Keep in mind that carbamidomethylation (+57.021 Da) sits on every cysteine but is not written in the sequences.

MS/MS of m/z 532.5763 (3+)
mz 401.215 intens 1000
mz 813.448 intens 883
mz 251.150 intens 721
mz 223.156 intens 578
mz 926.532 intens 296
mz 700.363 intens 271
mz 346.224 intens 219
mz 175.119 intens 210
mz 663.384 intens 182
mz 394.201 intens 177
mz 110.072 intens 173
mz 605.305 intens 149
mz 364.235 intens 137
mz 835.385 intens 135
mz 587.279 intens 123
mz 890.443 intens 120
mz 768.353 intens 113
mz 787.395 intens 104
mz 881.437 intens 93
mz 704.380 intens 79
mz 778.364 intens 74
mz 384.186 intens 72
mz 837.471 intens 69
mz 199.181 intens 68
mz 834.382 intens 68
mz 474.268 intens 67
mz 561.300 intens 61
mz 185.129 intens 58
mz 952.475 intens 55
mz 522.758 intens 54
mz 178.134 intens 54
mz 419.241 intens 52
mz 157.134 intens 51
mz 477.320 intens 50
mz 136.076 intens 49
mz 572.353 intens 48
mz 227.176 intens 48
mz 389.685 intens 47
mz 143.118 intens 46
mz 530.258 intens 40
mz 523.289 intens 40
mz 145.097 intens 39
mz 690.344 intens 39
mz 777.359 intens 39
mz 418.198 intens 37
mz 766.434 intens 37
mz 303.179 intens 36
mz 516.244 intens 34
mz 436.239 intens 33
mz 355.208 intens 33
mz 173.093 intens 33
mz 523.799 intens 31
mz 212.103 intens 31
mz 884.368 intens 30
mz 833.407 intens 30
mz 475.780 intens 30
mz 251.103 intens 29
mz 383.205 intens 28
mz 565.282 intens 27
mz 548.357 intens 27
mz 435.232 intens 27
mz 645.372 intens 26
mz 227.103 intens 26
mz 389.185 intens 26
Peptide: not identified

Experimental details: The sample material stems from Moorella thermoacetica ATCC 39073. Experimental condition: strain: ATCC 39073. Peptides were produced with trypsin as the protease. The spectra come from Orbitrap Fusion Lumos, and fragmentation was by HCD.